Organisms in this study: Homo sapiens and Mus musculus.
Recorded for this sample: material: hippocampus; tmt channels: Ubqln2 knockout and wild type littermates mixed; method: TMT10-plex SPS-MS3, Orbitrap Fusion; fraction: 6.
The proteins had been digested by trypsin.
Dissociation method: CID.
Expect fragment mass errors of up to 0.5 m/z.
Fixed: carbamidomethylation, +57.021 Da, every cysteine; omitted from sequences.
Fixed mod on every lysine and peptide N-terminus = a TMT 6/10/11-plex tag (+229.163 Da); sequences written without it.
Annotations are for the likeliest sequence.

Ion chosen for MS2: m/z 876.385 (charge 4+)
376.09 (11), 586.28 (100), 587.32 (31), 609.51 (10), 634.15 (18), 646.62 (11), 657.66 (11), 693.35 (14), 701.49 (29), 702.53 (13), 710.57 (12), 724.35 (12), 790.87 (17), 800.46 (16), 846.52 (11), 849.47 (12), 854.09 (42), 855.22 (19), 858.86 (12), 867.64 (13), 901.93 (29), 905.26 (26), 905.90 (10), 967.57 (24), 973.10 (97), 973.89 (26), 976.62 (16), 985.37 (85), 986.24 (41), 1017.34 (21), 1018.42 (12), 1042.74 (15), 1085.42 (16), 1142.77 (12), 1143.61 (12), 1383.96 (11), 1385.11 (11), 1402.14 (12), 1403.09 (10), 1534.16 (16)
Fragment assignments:
y1 +K: 376.09
y3 +PI: 586.28
y4 +D: 701.49
y5 +V: 800.46
y11++: 790.87
y13++ +TQ: 905.26
y14++ +C: 985.37
y16++ +SI: 1085.42
y17++ +D: 1142.77
b3 +CEN(deam): 634.15
b6 +GYY: 1017.34
b20+++: 901.93
b22+++ +VD: 973.10
y3 isotope: 587.32
y4 isotope: 702.53
b6 isotope: 1018.42
Suggested sequence: CEN(deam)GYYNSDSICTQCECHGHVDPIK
Posterior probability: 95%
Modified residues: deamidation on N3 | Elemental formula: C139[13C]8H222N38[15N]2O51S4 | Calculated mass: 3501.5100 Da | Bond coverage: 11 of 24 | Measured neutral mass: 3501.511 Da | Order not fixed by the main ion series: C1-N3, G4-Y6, N7-S8, S10-I11, T13-Q14, C15-H20, P23-I24